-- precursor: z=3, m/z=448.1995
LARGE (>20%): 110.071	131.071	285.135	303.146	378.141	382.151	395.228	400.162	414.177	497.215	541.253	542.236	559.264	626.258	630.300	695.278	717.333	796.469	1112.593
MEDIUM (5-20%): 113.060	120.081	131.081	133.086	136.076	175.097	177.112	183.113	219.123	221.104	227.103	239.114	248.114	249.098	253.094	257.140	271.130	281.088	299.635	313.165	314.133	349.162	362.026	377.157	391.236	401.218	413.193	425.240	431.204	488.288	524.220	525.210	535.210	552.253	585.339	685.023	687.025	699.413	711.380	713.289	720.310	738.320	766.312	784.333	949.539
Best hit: FHDPESAQQHF (0.99)
PTMs: none
Elemental formula: C60H79N17O19
Calculated monoisotopic mass: 1341.5738 Da
Intensity explained: 57%
Bonds covered: 8 of 10
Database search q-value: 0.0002
Protein match: E3 SUMO-protein ligase ZNF451 (ZNF451, Q9Y4E5)
Protein positions: 798-808
Taxon: Homo sapiens
Residues whose order the peaks leave open: F1-H2, H10-F11
Peak identities: imm H 110.071; imm F 120.081; PE internal 227.103; HD internal 253.094; a(2) 257.140; b(2) 285.135; y(2) 303.146; PES internal 314.133; b(3)-H2O 382.151; b(3) 400.162; y(3)-H2O 413.193; y(3)-NH3 414.177; y(3) 431.204; b(4) 497.215; y(4)-H2O 541.253; y(4)-NH3 542.236; y(4) 559.264; b(5) 626.258; y(5) 630.300; b(6)-H2O 695.278; b(6) 713.289; y(6) 717.333; b(7)-H2O 766.312; b(7) 784.333

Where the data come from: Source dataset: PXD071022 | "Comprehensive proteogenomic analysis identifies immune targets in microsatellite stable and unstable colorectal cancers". Taxon: Homo sapiens. Sample details: material: primary tumor tissue (colon); clinical group: colorectal adenocarcinoma; extract: HLA class I peptides (W6/32 immunoprecipitation). Was there a digestion step? No, the peptides were measured without protease treatment. MS instrument: Orbitrap Ascend.